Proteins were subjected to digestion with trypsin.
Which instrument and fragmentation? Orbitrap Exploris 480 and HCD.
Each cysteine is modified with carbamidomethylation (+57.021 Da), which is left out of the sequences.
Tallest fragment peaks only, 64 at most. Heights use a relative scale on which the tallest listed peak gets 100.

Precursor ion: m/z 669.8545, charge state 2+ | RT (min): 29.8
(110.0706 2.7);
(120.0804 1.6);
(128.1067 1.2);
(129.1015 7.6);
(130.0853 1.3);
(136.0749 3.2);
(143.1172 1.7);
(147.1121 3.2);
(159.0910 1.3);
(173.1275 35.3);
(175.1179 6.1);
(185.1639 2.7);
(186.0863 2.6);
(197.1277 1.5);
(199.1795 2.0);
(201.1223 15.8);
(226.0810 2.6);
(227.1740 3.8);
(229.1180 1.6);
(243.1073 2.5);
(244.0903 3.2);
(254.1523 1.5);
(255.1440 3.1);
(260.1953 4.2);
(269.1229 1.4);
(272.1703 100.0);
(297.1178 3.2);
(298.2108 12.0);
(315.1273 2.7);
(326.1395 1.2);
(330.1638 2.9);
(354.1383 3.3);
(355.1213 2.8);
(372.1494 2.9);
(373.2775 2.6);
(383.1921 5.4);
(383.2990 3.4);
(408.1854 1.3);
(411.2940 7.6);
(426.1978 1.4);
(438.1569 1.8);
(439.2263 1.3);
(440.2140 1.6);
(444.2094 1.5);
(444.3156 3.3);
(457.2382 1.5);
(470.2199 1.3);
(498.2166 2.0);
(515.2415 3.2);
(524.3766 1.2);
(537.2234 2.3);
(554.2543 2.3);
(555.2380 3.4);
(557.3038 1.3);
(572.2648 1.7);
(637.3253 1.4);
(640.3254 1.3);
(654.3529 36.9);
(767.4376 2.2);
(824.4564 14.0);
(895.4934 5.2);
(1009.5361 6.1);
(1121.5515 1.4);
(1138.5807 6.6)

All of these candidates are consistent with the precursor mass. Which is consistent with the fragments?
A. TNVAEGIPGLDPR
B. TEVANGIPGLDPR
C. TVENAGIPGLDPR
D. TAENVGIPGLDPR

Choice C (TVENAGIPGLDPR). b and y ions matched in the spectrum: 8 for A, 10 for B, 14 for C and 8 for D.

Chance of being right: 99%
Ion assignments:
m/z 173.1275: a2
m/z 175.1179: y1
m/z 186.0863: int(NA)
m/z 201.1223: b2
m/z 226.0810: int(EN-H2O)
m/z 229.1180: int(VE)
m/z 243.1073: int(NAG)
m/z 244.0903: int(EN)
m/z 255.1440: y2-NH3
m/z 272.1703: y2
m/z 297.1178: int(ENA-H2O)
m/z 315.1273: int(ENA)
m/z 330.1638: b3
m/z 372.1494: int(ENAG)
m/z 383.1921: int(PGLD)
m/z 426.1978: b4-H2O
m/z 444.2094: b4
m/z 498.2166: b5-NH3
m/z 515.2415: b5
m/z 554.2543: b6-H2O
m/z 555.2380: b6-NH3
m/z 557.3038: y5
m/z 572.2648: b6
m/z 637.3253: y6-NH3
m/z 654.3529: y6
m/z 767.4376: y7
m/z 824.4564: y8
m/z 895.4934: y9
m/z 1009.5361: y10
m/z 1121.5515: y11-NH3
m/z 1138.5807: y11